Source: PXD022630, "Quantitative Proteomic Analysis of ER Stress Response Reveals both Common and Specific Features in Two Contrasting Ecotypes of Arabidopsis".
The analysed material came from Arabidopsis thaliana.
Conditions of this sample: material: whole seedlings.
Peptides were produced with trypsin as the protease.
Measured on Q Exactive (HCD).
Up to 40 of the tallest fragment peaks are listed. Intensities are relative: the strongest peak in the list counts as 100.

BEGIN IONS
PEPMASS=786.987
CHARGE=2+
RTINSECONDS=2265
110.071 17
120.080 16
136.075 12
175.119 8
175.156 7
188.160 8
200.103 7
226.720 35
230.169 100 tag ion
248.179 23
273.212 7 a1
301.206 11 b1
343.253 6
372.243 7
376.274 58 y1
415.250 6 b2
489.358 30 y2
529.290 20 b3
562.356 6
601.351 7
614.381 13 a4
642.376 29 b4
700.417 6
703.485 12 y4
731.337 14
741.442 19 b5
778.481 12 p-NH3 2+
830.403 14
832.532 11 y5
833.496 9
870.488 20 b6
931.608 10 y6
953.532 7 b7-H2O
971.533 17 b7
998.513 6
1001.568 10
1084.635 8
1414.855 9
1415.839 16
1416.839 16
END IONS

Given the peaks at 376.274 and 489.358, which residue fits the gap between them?
Delta = 113.084; match: leucine or isoleucine (L/I) (residue mass 113.084).

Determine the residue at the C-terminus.
Lysine, K.

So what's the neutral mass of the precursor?
Take the m/z, subtract 1.00728, multiply what remains by 2, and you get 1571.959 Da.

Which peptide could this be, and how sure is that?
(+229.16)-ANNLVETILK(+229.16)
Match confidence: 99%
Next best: none

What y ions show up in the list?
y1, y2, y4, y5 and y6.

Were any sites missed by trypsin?
None.